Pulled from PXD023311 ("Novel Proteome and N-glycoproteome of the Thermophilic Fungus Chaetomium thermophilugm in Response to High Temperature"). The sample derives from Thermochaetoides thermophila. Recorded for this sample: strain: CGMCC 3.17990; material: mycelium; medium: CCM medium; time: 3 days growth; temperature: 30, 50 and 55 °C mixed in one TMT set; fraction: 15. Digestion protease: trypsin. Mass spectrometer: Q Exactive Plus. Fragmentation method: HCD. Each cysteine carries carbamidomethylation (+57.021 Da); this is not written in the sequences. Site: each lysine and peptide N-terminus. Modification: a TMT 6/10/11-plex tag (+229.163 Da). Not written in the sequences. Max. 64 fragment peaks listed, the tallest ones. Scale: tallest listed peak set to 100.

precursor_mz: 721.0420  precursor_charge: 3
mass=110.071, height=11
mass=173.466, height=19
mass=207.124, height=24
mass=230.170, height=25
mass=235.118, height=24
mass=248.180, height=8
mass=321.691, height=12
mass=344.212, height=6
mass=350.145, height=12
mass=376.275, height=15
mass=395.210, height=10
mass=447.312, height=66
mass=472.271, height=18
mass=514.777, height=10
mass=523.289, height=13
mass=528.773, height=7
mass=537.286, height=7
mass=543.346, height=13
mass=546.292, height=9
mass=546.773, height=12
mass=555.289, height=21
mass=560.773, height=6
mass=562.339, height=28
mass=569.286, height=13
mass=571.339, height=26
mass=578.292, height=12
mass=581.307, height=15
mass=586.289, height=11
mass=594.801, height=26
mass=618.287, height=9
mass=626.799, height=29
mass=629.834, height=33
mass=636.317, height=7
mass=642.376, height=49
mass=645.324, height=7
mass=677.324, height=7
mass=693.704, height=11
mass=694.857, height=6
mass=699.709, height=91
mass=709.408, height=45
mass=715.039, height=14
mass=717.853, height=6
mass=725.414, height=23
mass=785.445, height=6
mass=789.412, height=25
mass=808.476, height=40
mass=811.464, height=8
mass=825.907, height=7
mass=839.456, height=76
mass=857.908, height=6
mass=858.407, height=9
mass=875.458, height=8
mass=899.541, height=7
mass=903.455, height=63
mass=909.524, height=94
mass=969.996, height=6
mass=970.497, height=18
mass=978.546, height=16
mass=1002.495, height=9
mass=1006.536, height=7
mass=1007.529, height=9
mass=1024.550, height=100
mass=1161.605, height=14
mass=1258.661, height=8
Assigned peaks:
ion	m/z
immonium H	110.071
int PH-CO	207.124
cleaved tag	230.170
int PH	235.118
b1	344.212
int PHN[Deamidated]	350.145
y1	376.275
y2	447.312
b2	472.271
a3	543.346
b8-NH3^2	560.773
y3	562.339
b8^2	569.286
b3	571.339
y8^2	581.307
b9-NH3^2	618.287
b9^2	626.799
y9^2	629.834
b4	642.376
b10^2	677.324
precursor-CH4SO^3	699.709
y4	709.408
precursor-H2O^3	715.039
b11-H2O^2	717.853
b5-CH4SO	725.414
b5	789.412
y5	808.476
b6-CH4SO	839.456
b13^2	857.908
b13^2 isotope	858.407
a6	875.458
b6	903.455
y6	909.524
y7-H2O	1006.536
y7-NH3	1007.529
y7	1024.550
y8	1161.605
y9	1258.661
Top hit: NQVAM[Oxidation]NPHN[Deamidated]TVFDAK (confidence 0.99)
Modified residues: oxidation on M5 and deamidation on N9
Formula: C88[13C]8H151N23[15N]2O29S
Calculated monoisotopic mass: 2160.1039 Da
Explained intensity: 79%
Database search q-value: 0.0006
Source protein: Heat shock protein 70-like protein (CTHT_0007430, G0RYP6)
Taxon: Chaetomium thermophilum